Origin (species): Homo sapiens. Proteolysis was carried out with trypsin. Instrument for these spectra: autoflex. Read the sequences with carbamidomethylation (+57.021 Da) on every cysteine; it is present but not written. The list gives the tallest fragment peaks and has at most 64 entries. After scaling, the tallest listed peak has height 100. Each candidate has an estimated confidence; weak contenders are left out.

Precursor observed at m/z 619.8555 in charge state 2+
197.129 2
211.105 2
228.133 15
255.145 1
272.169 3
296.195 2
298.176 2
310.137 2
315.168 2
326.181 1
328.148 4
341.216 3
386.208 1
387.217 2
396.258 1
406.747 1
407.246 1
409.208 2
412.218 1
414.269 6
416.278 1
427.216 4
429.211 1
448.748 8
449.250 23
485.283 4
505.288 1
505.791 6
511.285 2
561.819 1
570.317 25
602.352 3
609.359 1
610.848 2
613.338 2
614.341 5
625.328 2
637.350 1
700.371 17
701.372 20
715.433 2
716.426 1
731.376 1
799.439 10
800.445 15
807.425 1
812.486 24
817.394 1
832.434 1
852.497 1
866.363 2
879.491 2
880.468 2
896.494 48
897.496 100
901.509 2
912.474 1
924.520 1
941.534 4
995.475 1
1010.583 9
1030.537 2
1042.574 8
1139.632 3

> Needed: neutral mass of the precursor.
Take the m/z, subtract 1.00728, multiply what remains by 2, and you get 1237.696 Da.

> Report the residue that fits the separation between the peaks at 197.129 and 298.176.
Spacing 101.047 -> threonine (T), residue mass 101.048.

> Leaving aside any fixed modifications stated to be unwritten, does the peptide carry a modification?
No reportable modification.

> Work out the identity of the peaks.
414.269 → y4
602.352 → y6 +ST
715.433 → y7 +L
812.486 → y8 +P
406.747 → y8(2+)
941.534 → y9 +E
1042.574 → y10 +T
1139.632 → y11 +P
570.317 → y11(2+)
197.129 → b2 +VP
298.176 → b3 +T
427.216 → b4 +E
637.350 → b6 +PL
396.258 → y4-18
409.208 → b4-18
807.425 → b8-18
609.359 → a6
610.848 → precursor-18(2+)
310.137 → internal PTE-18
328.148 → internal PTE

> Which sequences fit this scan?
VPTEPLSTPLGK
Confidence: 99%
Probably mixed in: LNIPVSQVNPR (2+, m/z 618.85): b2 228.133, y2 272.169, b3 341.216, y4 485.283, y5 613.338, y6 700.371, y7 799.439, y8 896.494